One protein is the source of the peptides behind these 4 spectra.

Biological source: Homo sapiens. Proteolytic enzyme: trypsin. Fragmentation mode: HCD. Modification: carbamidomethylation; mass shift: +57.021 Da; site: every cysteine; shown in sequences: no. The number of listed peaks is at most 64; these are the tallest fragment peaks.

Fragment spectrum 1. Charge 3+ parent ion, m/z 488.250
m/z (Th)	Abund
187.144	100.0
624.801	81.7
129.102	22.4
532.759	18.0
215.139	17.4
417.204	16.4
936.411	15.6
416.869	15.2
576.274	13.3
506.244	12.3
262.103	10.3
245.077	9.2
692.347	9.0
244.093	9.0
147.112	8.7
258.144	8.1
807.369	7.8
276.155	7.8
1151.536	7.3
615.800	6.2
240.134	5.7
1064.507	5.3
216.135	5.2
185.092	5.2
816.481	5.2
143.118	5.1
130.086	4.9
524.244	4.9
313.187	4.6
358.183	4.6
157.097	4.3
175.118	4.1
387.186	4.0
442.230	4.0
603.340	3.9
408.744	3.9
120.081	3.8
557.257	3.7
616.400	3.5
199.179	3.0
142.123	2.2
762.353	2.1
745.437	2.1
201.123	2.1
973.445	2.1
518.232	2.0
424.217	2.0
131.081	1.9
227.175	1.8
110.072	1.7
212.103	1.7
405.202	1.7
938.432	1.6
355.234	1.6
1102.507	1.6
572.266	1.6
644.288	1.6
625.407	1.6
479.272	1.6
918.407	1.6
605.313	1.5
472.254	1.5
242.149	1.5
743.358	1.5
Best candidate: TLPSKEDSVTEEK (probable)
Peak annotations:
129.10 y1-H2O
130.09 y1-NH3
147.11 y1
157.10 int(PS-CO)
185.09 int(PS)
187.14 a2
201.12 int(VT)
215.14 b2
216.14 int(SK)
245.08 int(ED)
258.14 y2-H2O
276.16 y2
313.19 int(PSK)
387.19 y3-H2O
405.20 y3
416.87 y11^3+
417.20 y11^3+ iso1
442.23 int(PSKE)
506.24 y4
524.24 y9-NH3^2+
532.76 y9^2+
557.26 int(PSKED)
576.27 y10^2+
605.31 y5
615.80 y11-H2O^2+
624.80 y11^2+
644.29 int(PSKEDS)
692.35 y6
807.37 y7
918.41 y8-H2O
936.41 y8
1064.51 y9
1151.54 y10

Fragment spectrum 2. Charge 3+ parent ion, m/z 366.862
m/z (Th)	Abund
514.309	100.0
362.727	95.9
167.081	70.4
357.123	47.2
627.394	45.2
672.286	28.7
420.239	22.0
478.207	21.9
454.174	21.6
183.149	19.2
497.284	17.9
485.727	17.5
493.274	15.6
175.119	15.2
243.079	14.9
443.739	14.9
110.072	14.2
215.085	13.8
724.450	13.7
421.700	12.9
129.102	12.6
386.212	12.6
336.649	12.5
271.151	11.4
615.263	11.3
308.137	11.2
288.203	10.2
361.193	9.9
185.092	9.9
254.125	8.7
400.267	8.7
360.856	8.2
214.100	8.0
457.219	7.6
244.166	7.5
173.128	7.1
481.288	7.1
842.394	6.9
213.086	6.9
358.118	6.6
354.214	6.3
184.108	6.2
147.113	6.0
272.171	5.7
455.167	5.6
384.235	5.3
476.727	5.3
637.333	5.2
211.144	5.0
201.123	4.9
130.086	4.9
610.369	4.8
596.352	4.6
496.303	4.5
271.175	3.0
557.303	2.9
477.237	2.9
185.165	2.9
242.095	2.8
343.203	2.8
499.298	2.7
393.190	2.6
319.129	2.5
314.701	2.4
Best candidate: QMDPLNRPK (confident)
Peak annotations:
129.10 y1-H2O
130.09 y1-NH3
147.11 y1
183.15 int(PL-CO)
185.09 int(DP-CO)
211.14 int(PL)
213.09 int(DP)
242.10 b2-H2O
243.08 b2-NH3
244.17 y2
271.15 int(NR)
354.21 y6-NH3^2+
357.12 b3-H2O
360.86 prec-H2O^3+
361.19 prec-H2O^3+ iso1
362.73 y6^2+
384.24 int(LNR)
400.27 y3
420.24 y7^2+
454.17 b4-H2O
481.29 int(PLNR)
496.30 y4-H2O
497.28 y4-NH3
514.31 y4
610.37 y5-NH3
627.39 y5
724.45 y6

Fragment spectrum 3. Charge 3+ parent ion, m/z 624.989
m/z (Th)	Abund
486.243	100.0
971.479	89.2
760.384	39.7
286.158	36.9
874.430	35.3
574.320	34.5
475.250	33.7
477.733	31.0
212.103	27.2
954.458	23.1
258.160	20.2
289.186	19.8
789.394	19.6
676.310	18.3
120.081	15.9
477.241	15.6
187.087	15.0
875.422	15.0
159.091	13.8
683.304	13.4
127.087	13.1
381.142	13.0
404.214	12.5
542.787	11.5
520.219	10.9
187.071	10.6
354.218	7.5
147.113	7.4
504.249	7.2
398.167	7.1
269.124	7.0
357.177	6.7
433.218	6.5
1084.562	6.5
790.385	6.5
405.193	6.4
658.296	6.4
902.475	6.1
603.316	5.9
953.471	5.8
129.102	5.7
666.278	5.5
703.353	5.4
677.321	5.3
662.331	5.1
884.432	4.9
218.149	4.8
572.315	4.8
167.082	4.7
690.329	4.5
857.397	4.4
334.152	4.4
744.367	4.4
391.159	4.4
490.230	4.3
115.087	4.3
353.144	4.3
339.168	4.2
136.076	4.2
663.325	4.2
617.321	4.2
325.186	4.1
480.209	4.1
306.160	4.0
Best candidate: VWFADGILPNGEVADAAK (confident)
Peak annotations:
120.08 immonium F
129.10 y1-H2O
147.11 y1
159.09 immonium W
187.07 int(AD)
212.10 int(PN)
218.15 y2
258.16 a2
269.12 int(PNG)
286.16 b2
289.19 y3
325.19 int(LPN)
357.18 int(ADGI)
391.16 int(FADG)
398.17 int(PNGE)
404.21 y4
405.19 int(WFA)
433.22 b3
475.25 y5
477.24 y10-H2O^2+
477.73 y10-NH3^2+
486.24 y10^2+
520.22 int(WFAD)
542.79 y11^2+
574.32 y6
658.30 b6-H2O
676.31 b6
760.38 y8
789.39 b7
857.40 y9-NH3
874.43 y9
902.48 b8
953.47 y10-H2O
954.46 y10-NH3
971.48 y10
1084.56 y11

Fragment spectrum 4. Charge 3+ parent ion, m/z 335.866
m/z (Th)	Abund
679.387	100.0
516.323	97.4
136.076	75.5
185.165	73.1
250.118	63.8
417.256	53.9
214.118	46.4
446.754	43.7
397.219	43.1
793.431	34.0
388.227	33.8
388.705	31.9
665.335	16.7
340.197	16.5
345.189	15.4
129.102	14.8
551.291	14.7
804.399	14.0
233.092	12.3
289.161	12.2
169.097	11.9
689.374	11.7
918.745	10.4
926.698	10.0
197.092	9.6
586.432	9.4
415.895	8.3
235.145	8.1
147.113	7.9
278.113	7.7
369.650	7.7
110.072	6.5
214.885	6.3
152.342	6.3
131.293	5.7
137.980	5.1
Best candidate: IVNYVNRK (confident)
Peak annotations:
129.10 y1-H2O
136.08 immonium Y
147.11 y1
185.17 a2
214.12 int(VN)
250.12 int(NY-CO)
278.11 int(NY)
340.20 y5^2+
388.71 y6-NH3^2+
397.22 y6^2+
417.26 y3
446.75 y7^2+
516.32 y4
679.39 y5
793.43 y6

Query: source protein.
Zinc finger FYVE domain-containing protein 9 (ZFYVE9, O95405).

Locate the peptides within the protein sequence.
QMDPLNRPK (212-220), TLPSKEDSVTEEK (494-506), VWFADGILPNGEVADAAK (828-845), IVNYVNRK (954-961).

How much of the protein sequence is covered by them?
48 of 1425 residues; coverage 3%.